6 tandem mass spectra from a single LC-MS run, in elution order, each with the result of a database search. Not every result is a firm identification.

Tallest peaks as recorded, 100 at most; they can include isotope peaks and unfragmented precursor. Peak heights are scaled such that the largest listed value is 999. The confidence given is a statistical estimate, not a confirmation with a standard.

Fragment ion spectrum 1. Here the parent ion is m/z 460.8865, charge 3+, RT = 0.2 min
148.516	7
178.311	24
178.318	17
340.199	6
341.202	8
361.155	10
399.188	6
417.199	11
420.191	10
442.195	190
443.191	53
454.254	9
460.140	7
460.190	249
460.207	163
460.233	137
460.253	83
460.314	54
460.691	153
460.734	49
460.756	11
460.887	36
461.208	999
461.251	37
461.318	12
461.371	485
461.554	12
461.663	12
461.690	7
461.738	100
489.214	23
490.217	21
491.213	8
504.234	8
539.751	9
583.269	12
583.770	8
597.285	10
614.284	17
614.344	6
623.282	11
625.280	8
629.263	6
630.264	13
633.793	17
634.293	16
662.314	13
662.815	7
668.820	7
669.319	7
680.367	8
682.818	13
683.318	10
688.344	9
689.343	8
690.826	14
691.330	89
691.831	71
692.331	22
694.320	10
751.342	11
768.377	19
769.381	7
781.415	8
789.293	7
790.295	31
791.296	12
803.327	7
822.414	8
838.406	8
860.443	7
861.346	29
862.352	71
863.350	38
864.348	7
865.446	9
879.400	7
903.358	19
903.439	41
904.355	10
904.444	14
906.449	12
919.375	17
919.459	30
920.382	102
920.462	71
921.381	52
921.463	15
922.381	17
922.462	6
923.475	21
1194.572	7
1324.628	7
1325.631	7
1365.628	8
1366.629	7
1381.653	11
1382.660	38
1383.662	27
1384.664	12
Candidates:
1. GNKHC(cam)HQQASTL [high]
Calculated monoisotopic mass: 1379.6364 Da; Backbone bonds with an ion: 9 of 11; Neutral mass: 1379.638 Da; Residues the ladder does not order: G1-N2, K3-H4
Annotation: {"454.25": "c4", "460.89": "prec³⁺", "504.23": "c8²⁺", "539.75": "c9²⁺", "583.27": "c10²⁺", "583.77": "c10²⁺+i", "597.29": "z10²⁺", "614.28": "c5", "625.28": "b11²⁺", "633.79": "c11²⁺", "634.29": "c11²⁺+i", "690.83": "prec²⁺", "751.34": "c6", "768.38": "z7", "769.38": "z7+H", "879.40": "c7", "1194.57": "z10+H"}

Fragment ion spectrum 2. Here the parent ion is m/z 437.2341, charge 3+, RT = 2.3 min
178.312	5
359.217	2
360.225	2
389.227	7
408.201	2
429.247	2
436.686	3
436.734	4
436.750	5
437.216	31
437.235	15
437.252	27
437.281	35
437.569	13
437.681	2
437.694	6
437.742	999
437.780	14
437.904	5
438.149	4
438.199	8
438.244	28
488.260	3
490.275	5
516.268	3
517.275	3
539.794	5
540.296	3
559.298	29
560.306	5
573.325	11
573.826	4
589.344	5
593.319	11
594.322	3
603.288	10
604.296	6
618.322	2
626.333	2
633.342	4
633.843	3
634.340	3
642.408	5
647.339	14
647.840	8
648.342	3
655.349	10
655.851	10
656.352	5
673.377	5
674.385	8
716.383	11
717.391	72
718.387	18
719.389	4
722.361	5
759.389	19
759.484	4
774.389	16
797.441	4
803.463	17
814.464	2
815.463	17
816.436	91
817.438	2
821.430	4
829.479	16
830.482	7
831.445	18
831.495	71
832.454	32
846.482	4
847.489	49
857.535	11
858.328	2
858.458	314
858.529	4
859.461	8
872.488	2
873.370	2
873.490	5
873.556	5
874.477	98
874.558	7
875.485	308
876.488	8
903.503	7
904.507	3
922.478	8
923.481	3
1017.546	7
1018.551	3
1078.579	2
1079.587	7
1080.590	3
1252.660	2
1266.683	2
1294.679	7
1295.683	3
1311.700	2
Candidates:
1. NTRTVEKGNKY [high]
Calculated monoisotopic mass: 1308.6786 Da; Backbone bonds with an ion: 9 of 10; Neutral mass: 1308.680 Da; Residues the ladder does not order: N1-T2
Annotation: {"389.23": "c3", "408.20": "z3", "437.24": "prec³⁺", "437.57": "prec³⁺+i", "490.28": "c4", "539.79": "z9²⁺", "540.30": "z9²⁺+i", "573.33": "c10²⁺", "573.83": "c10²⁺+i", "589.34": "c5", "593.32": "z5", "594.32": "z5+i", "655.35": "prec²⁺", "655.85": "prec²⁺+i", "656.35": "prec²⁺+2i", "722.36": "z6", "821.43": "z7", "846.48": "c7", "903.50": "c8", "904.51": "c8+i", "922.48": "z8", "923.48": "z8+H", "1017.55": "c9", "1018.55": "c9+i", "1078.58": "z9", "1079.59": "z9+H", "1080.59": "z9+H+i"}

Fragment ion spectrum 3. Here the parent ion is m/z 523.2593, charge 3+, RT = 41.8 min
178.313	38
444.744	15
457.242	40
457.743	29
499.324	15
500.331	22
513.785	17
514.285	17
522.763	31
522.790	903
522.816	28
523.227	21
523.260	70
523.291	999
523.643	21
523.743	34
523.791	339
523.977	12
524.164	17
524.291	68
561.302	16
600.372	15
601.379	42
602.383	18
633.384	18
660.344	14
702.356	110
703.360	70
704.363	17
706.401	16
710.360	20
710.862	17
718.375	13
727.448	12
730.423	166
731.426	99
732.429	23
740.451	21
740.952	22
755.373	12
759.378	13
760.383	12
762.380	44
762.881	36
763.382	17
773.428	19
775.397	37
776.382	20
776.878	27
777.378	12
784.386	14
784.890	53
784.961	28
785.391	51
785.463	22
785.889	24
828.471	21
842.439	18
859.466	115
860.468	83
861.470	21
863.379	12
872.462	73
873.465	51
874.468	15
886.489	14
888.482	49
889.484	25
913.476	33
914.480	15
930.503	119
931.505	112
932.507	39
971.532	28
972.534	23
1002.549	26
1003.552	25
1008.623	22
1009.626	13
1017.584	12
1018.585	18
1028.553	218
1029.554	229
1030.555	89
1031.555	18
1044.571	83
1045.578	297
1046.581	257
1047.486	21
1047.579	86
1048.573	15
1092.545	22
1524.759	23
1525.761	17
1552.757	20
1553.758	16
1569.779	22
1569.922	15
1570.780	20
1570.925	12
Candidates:
1. HLPNLNEEQRNGF [high]
Calculated monoisotopic mass: 1566.7539 Da; Backbone bonds with an ion: 3 of 12; Neutral mass: 1566.756 Da; Residues the ladder does not order: H1-N6, E7-Q9, R10-G12
Annotation: {"523.26": "prec³⁺", "706.40": "c6", "710.36": "c12²⁺", "710.86": "c12²⁺+i", "784.39": "prec²⁺", "863.38": "z7", "1092.55": "c9"}

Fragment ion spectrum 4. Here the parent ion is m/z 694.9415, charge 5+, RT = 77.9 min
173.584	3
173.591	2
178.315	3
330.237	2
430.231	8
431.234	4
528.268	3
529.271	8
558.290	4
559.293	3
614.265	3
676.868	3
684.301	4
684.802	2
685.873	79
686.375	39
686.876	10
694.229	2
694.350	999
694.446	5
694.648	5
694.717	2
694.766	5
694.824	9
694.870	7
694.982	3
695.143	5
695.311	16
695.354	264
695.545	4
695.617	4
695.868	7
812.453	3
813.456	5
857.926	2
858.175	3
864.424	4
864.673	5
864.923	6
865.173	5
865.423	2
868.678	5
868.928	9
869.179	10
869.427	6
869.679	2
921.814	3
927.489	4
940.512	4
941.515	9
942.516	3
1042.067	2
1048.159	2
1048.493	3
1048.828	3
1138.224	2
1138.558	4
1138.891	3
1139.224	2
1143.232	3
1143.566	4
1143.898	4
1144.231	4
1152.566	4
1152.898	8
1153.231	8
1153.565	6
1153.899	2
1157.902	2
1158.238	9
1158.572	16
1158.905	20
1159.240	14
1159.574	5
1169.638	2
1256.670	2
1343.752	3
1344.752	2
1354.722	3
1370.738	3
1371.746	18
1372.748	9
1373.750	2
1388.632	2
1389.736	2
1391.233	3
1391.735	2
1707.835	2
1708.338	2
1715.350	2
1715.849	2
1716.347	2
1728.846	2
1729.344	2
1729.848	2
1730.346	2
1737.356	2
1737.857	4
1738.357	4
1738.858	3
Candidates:
1. RRRVDQLKSDQSRLDSELKNM(ox)QDMVEDY [low]
2. RRRVDQLKSDQSRLDSELKNMQDM(ox)VEDY [low]
These differ only in where the modification sits.
Neutral mass: 3469.671 Da
Annotation under the best match: {"330.24": "c2", "813.46": "b13²⁺", "1048.16": "z26³⁺", "1048.49": "z26³⁺+i", "1048.83": "z26³⁺+2i"}

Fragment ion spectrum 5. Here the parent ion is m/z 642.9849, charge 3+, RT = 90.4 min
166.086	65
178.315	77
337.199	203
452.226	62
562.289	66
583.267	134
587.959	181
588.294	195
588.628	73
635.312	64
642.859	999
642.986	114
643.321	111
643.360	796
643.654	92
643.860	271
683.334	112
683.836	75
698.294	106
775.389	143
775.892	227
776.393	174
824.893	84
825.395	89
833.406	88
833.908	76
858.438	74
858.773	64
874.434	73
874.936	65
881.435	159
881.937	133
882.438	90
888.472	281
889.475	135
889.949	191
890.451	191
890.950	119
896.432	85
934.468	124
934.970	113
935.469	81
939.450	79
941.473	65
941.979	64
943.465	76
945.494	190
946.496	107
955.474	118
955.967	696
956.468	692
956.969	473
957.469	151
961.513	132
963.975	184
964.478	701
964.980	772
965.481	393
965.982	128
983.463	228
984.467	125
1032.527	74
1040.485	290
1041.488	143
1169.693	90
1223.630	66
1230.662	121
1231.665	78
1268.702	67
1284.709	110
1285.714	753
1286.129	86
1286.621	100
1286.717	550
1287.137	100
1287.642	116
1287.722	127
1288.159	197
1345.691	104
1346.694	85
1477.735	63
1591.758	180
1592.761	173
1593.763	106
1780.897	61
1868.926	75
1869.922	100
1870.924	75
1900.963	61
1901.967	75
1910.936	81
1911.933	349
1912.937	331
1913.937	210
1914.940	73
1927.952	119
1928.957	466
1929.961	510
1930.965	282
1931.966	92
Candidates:
1. YRDMDVVSGRSVPADIF [very high]
Calculated monoisotopic mass: 1925.9305 Da; Backbone bonds with an ion: 12 of 16; Neutral mass: 1925.933 Da; Residues the ladder does not order: R10-V12, P13-A14
Annotation: {"166.09": "y1", "337.20": "c2", "452.23": "c3", "562.29": "y5", "583.27": "c4", "588.63": "y16³⁺", "642.99": "prec³⁺", "643.32": "prec³⁺+i", "643.65": "prec³⁺+2i", "683.33": "b12²⁺", "683.84": "b12²⁺+i", "698.29": "c5", "775.89": "c14²⁺", "776.39": "c14²⁺+i", "824.89": "b15²⁺", "825.40": "b15²⁺+i", "833.41": "c15²⁺", "833.91": "c15²⁺+i", "874.43": "z16²⁺", "874.94": "z16²⁺+i", "881.44": "b16²⁺", "881.94": "b16²⁺+i", "882.44": "b16²⁺+2i", "888.47": "z8", "889.48": "z8+H", "889.95": "c16²⁺", "890.45": "c16²⁺+i", "890.95": "c16²⁺+2i", "896.43": "c7", "946.50": "z9+H", "961.51": "y9", "963.98": "prec²⁺", "983.46": "c8", "984.47": "c8+i", "1032.53": "z10", "1040.49": "c9", "1041.49": "c9+i", "1230.66": "z12", "1231.67": "z12+H", "1345.69": "z13", "1346.69": "z13+H", "1477.74": "z14+H", "1591.76": "z15", "1592.76": "z15+H", "1593.76": "z15+H+i"}

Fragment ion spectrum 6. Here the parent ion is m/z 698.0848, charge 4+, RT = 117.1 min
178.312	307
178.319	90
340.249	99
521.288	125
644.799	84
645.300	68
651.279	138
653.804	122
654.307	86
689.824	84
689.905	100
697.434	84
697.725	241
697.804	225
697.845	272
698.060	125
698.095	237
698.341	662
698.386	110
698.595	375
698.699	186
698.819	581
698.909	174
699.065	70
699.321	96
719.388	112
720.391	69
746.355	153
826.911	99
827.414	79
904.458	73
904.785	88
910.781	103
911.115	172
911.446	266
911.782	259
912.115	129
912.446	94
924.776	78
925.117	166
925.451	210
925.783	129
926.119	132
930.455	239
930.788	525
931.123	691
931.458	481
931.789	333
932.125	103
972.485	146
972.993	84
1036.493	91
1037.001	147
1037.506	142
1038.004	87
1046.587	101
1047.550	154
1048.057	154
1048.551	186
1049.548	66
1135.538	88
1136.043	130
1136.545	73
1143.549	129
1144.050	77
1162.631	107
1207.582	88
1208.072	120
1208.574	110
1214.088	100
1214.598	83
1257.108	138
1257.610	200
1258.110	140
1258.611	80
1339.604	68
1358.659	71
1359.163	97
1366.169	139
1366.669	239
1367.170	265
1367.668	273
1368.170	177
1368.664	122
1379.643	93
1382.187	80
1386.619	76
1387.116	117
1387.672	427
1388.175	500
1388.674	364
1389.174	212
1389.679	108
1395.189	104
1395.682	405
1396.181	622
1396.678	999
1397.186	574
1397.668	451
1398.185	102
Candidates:
1. M(ox)ISRTPEVTC(cam)VVVDVSHEDPEVQF [very high]
Calculated monoisotopic mass: 2788.3048 Da; Backbone bonds with an ion: 7 of 23; Neutral mass: 2788.310 Da; Residues the ladder does not order: M1-R4, T5-P6, E7-V13, D14-H17, D19-E21, Q23-F24
Annotation: {"521.29": "c4", "651.28": "y11²⁺", "719.39": "c6", "720.39": "c6+i", "972.49": "c17²⁺", "972.99": "c17²⁺+i", "1036.49": "z18²⁺", "1037.00": "c18²⁺", "1037.51": "c18²⁺+i", "1038.00": "c18²⁺+2i", "1135.54": "z20²⁺", "1136.04": "z20²⁺+i", "1136.55": "z20²⁺+2i", "1143.55": "y20²⁺", "1144.05": "y20²⁺+i", "1207.58": "c21²⁺", "1257.11": "c22²⁺", "1257.61": "c22²⁺+i", "1258.11": "c22²⁺+2i", "1258.61": "c22²⁺+3i"}

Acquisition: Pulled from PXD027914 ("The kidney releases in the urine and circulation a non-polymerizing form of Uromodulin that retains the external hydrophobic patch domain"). The origin of the sample is Homo sapiens. Recorded for this sample: method: Orbitrap Fusion Lumos, chymotrypsin digest, EThcD. Digestion enzyme: chymotrypsin. Fragmentation by EThcD.